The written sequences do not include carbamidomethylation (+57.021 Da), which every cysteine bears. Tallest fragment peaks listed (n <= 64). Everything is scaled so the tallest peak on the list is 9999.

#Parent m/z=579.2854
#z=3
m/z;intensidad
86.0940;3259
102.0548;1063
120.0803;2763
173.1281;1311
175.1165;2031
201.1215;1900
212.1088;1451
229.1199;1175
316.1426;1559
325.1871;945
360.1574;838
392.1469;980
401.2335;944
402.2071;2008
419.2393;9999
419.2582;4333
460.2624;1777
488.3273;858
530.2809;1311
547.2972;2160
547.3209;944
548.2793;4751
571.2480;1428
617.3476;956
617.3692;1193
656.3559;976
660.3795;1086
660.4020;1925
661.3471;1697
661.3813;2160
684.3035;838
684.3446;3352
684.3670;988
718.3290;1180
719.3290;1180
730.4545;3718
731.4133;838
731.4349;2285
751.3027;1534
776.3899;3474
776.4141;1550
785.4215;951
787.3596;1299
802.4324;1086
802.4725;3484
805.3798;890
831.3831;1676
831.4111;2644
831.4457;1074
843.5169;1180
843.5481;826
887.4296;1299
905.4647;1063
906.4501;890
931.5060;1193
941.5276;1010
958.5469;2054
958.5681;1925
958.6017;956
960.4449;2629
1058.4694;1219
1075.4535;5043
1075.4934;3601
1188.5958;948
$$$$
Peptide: IPNPDFFEDLEPFR (confidence 0.90)
Modified residues: none | Elemental formula: C82H114N18O24 | Error: +5.2 ppm | Backbone bonds with an ion: 8 of 13 | Protein's organism: Homo sapiens | Observed mass: 1734.834 Da | Order not fixed by the main ion series: I1-N3, P4-F6, P12-F13
Ions assigned:
- y1, 175.1165
- y3, 419.2393
- y4, 548.2793
- y6, 776.3899
- b3, 325.1871
- b6, 684.3446
- b7, 831.4111
- b8, 960.4449
- b9, 1075.4535
- y3-NH3, 402.2071
- y4-H2O, 530.2809
- y7-H2O, 887.4296
- int(PDF), 360.1574
- int(FED), 392.1469
- int(PNPDF), 571.2480
- imm. L/I, 86.0940
- imm. E, 102.0548
- imm. F, 120.0803

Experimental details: The material is from Homo sapiens. Tryptic peptides from 4 µg cell lysate, injected onto 2 m monolithic silica C18 capillary column (100 µm i.d.), 8 h gradient at 500 nL/min, TripleTOF 5600. Sample details: material: induced pluripotent stem cells; strain: 32R1-P32. Enzyme used for proteolysis: trypsin. Spectrometer: TripleTOF 5600.